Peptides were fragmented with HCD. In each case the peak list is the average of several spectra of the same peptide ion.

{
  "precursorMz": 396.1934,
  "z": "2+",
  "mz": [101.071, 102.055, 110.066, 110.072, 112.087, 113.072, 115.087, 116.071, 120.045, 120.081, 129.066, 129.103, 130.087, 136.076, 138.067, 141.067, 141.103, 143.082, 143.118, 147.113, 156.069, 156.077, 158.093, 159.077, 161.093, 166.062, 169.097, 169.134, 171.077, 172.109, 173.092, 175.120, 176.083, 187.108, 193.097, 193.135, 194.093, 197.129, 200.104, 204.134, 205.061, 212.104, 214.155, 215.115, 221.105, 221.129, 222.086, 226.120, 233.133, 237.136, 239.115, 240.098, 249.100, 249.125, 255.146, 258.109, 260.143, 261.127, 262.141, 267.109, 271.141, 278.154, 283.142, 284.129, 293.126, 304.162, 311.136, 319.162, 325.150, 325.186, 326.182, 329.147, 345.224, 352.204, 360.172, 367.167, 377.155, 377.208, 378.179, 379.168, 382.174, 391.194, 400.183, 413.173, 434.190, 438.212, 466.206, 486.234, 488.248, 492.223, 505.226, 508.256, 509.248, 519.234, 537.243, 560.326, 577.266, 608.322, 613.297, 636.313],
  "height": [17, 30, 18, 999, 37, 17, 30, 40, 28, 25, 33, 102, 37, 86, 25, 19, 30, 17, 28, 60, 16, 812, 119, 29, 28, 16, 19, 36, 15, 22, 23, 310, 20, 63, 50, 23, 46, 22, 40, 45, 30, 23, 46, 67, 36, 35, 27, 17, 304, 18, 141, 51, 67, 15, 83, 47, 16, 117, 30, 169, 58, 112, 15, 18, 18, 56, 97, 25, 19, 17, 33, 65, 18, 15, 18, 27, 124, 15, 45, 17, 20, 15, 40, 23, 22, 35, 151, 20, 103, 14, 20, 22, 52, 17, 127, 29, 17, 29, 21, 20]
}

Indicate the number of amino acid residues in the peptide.
Residues: 7.

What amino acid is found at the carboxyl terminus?
H (histidine).

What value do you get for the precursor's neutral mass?
First m/z − 1.00728, then × 2: 790.372 Da.

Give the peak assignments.
| m/z | ion |
|---|---|
| 101.07 | imm(Q) |
| 102.06 | imm(E) |
| 110.07 | imm(H) |
| 115.09 | AA-CO internal |
| 138.07 | y1-H2O |
| 143.08 | AA internal |
| 156.08 | y1 |
| 172.11 | QA-CO internal |
| 200.10 | QA internal |
| 237.14 | y2-H2O |
| 239.12 | a2 |
| 240.10 | EQ-H2O internal |
| 249.10 | b2-H2O |
| 255.15 | y2 |
| 258.11 | EQ internal |
| 267.11 | b2 |
| 271.14 | QAA internal |
| 311.14 | EQA-H2O internal |
| 326.18 | y3 |
| 329.15 | EQA internal |
| 377.16 | b3-H2O |
| 400.18 | EQAA internal |
| 438.21 | a4 |
| 466.21 | b4 |
| 508.26 | y5-NH3 |
| 509.25 | a5 |
| 519.23 | b5-H2O |
| 537.24 | b5 |
| 608.32 | a6 |
| 636.31 | b6 |

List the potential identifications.
HEQAAVH [0.95]

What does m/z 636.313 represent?
The peak at m/z 636.313 is the ion b6, which here means the first 6 residues (HEQAAV), charge 1+.